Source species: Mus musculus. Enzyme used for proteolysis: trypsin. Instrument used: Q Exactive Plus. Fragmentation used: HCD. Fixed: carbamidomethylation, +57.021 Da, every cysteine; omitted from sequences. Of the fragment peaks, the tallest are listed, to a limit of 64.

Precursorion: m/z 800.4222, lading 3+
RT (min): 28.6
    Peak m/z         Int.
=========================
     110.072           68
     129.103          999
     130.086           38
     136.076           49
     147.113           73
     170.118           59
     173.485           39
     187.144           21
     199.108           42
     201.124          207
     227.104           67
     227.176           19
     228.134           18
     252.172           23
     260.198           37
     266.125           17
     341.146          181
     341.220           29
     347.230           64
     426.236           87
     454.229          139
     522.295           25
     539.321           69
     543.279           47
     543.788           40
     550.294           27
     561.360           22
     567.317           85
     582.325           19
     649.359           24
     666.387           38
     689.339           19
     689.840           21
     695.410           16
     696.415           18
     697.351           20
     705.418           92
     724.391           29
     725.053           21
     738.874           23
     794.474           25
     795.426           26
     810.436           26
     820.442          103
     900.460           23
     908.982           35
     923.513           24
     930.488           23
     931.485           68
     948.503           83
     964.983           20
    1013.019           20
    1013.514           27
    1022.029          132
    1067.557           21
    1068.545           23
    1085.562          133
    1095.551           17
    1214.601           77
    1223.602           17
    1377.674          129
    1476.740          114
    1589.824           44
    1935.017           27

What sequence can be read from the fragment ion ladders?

Neutral precursor mass: 2398.245 Da, from m/z 800.4222 at charge 3+.

The y ladder begins at 19.018 (water plus a proton) and is read from the C-terminus:
y1 147.113: +128.095 = K
y2 260.198: +113.085 = L/I
y3 347.230: +87.032 = S
y(n) 561.360: +214.130 = maybe L/I + T; order not shown
y(n) 705.418: +144.058 = maybe G + S; order not shown
y(n) 820.442: +115.024 = D
y(n) 948.503: +128.061 = Q
y(n) 1085.562: +137.059 = H
y(n) 1214.601: +129.039 = E
y(n) 1377.674: +163.073 = Y
y(n) 1476.740: +99.066 = V
y(n) 1589.824: +113.084 = L/I
Final y -> MH+: 809.43 = a gap of unknown composition

For the b series, read from the N-terminus and start from a proton (1.007):
b(n) 697.351: +696.344 = a gap of unknown composition
b(n) 810.436: +113.085 = L/I
b(n) 923.513: +113.077 = L/I

Putting the steps together: [696.344 Da]LLVYEHQD[144.058 Da][214.130 Da]SLK. This is not a full sequence. Leu and Ile weigh the same, so both are written L.

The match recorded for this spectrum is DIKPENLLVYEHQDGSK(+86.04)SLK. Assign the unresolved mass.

DIKPEN accounts for the 696.344 gap (calc. 696.344).
GS accounts for the 144.058 gap (calc. 144.053).
K(+86.04) accounts for the 214.130 gap (calc. 214.132).
Total: 2398.238 Da calculated, 2398.245 Da from the precursor.

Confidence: 90%
What each peak is:
129.103 y1-H2O
201.124 a2
341.146 PEN internal
454.229 PENL internal
1085.562 y9
1022.029 y17++
1377.674 y11
1476.740 y12
820.442 y7
705.418 y6
567.317 PENLL internal
948.503 y8
1214.601 y10
147.113 y1
110.072 H immonium
931.485 y8-NH3
227.104 PE internal
347.230 y3
136.076 Y immonium
543.279 y9++
1589.824 y13
199.108 PE-CO internal
130.086 y1-NH3
666.387 PENLLV internal
260.198 y2
908.982 y15++
341.220 NLL internal
1013.514 y17-NH3++
810.436 b7
923.513 b8
930.488 y8-H2O
900.460 y15-NH3++
1068.545 y9-NH3
738.874 y12++
561.360 y4
1067.557 y9-H2O
689.840 y11++ 13C
964.983 y16-NH3++
1013.019 y17-H2O++
697.351 b6
689.339 y11++
227.176 LL internal
228.134 NL internal
266.125 HQ internal